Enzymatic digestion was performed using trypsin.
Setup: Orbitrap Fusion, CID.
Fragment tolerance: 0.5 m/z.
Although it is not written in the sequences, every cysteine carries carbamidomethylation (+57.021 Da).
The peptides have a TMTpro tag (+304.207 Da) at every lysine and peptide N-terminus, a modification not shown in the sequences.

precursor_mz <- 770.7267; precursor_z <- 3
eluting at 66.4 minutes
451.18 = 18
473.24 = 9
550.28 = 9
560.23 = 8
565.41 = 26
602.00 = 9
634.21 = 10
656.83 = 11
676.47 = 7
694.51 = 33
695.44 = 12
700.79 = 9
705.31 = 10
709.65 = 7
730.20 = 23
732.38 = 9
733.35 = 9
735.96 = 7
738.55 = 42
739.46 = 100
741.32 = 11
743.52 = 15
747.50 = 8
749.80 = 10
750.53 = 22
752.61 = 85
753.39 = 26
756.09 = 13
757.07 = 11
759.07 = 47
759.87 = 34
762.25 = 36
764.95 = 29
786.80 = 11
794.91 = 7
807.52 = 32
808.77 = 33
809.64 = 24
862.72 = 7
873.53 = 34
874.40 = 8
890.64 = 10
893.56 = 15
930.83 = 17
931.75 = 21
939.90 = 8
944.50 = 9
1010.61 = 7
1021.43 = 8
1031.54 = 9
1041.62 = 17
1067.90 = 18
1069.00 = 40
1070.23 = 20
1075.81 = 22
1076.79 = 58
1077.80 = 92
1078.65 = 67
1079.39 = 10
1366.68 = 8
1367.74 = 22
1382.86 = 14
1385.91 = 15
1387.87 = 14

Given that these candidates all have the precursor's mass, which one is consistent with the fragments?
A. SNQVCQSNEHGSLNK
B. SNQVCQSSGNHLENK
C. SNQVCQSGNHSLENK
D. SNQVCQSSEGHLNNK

It is B, SNQVCQSSGNHLENK. Matches (b and y ions) = 10 for A, 17 for B, 15 for C and 11 for D.

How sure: 0.99
Assigned peaks: y1 at 451.18 | y2 at 565.41 | y8 2+ at 602.00 | b3 at 634.21 | y3-H2O at 676.47 | y3 at 694.51 | y3 isotope at 695.44 | y10 2+ at 709.65 | b4 at 733.35 | b11-H2O 2+ at 743.52 | b11 2+ at 752.61 | parent-H2O 3+ at 764.95 | y4 at 807.52 | b12 2+ at 808.77 | b13 2+ at 873.53 | b5 at 893.56 | b14 2+ at 930.83 | y5 at 944.50 | b6 at 1021.43 | y6-NH3 at 1041.62 | b10 at 1366.68